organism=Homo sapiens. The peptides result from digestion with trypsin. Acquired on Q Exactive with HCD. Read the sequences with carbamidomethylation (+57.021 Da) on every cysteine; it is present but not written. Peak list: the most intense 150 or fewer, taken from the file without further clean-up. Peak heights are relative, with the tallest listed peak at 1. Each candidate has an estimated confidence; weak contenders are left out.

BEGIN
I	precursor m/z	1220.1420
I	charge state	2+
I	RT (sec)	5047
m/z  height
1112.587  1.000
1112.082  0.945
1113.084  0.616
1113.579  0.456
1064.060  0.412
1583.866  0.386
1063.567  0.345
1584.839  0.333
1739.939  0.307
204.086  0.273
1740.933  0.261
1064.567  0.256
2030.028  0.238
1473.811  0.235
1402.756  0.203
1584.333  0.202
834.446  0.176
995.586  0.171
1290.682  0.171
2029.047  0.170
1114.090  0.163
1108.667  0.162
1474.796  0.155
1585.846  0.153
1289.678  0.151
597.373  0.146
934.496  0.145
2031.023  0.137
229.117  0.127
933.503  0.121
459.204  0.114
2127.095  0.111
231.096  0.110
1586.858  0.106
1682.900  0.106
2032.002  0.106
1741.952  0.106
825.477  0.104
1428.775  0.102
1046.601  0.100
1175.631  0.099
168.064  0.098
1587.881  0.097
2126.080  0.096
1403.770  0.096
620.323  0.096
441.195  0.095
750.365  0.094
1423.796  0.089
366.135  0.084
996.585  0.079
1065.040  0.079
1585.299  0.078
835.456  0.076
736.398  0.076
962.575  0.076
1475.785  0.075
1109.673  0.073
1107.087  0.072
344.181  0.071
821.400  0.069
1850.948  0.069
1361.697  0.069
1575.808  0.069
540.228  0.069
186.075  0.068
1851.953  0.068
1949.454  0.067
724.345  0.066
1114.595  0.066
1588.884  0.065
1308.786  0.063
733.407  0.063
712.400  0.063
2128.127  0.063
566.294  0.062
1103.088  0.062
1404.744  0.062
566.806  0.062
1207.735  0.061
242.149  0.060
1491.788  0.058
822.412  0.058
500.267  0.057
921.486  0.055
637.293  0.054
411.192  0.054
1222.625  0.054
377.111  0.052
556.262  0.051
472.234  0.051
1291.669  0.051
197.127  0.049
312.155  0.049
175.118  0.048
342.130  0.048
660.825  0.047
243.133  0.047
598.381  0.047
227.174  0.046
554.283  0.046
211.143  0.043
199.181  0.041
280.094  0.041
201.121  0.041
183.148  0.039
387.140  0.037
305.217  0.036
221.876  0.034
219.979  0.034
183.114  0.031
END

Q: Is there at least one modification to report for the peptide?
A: No, nothing to report.

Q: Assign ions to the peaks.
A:
m/z 201.12: a2
m/z 229.12: b2
m/z 312.16: b3-H2O
m/z 344.18: int. TEL
m/z 377.11: int. CDT
m/z 441.20: b4-H2O
m/z 459.20: b4
m/z 472.23: int. TELQ
m/z 554.28: b5-H2O
m/z 597.37: y5
m/z 598.38: y5 isotope
m/z 712.40: y6
m/z 825.48: y7
m/z 934.50: y17++
m/z 995.59: y9
m/z 996.59: y9 isotope
m/z 1108.67: y10
m/z 1109.67: y10 isotope
m/z 1207.74: y11
m/z 1308.79: y12
m/z 1423.80: y13
m/z 1583.87: y14
m/z 1682.90: y15
m/z 1739.94: y16
m/z 1740.93: y16 isotope
m/z 1850.95: y17-NH3
m/z 1851.95: y17-NH3 isotope

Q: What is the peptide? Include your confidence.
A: VETELQGVCDTVLGLLDSHLIK
ID confidence: 99%

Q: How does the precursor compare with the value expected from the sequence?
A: Computed m/z 1220.1436, giving -1.3 ppm error.

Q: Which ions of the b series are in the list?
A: b2 and b4.